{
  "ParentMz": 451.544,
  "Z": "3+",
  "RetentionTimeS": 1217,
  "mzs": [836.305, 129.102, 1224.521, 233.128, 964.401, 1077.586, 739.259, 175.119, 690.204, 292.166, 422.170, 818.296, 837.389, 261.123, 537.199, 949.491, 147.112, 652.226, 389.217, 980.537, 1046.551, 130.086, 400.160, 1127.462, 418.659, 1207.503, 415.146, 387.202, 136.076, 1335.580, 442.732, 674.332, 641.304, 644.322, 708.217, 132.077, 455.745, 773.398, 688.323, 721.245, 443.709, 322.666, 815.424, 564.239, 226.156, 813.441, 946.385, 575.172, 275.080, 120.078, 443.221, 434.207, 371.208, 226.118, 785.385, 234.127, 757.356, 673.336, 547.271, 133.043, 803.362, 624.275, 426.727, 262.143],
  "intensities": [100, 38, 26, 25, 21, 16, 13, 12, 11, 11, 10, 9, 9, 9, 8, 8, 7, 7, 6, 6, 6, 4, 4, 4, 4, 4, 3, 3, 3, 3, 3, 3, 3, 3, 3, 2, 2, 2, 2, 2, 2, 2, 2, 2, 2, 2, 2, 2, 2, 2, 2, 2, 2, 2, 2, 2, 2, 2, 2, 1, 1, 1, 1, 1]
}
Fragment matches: 147.112 [y1]; 262.143 [y2]; 422.170 [y3]; 537.199 [y4]; 652.226 [y5]; 739.259 [y6]; 836.305 [y7]; 418.659 [y7 2+]; 964.401 [y8]; 1127.462 [y9]; 564.239 [y9 2+]; 1224.521 [y10]; 226.156 [b2]; 389.217 [b3]; 129.102 [y1-H2O]; 130.086 [y1-NH3]; 721.245 [y6-H2O]; 818.296 [y7-H2O]; 946.385 [y8-H2O]; 1207.503 [y10-NH3]; 371.208 [b3-H2O]; 233.128 [internal-PY-CO]; 261.123 [internal-PY]; 292.166 [internal-YK]; 415.146 [internal-PSDD]; 690.204 [internal-PSDDC[+57.0215]D]; 133.043 [imm C(cam)]; 136.076 [imm Y]
ID: KPYKPSDDC[+57.0215]DK, 99%
Share of listed intensity explained: 74%
Precursor neutral mass: 1351.610 Da
Residues the ladder does not order: none

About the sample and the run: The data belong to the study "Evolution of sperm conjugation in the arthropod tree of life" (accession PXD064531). Sample conditions: organism: Cuerna striata; material: spermatostyles (pooled from several males); extract: SDS-PAGE gel slice, in-gel tryptic digest; fraction: gel slice 2. Protease for the digest: trypsin. What were the spectra measured on? Orbitrap Fusion Lumos.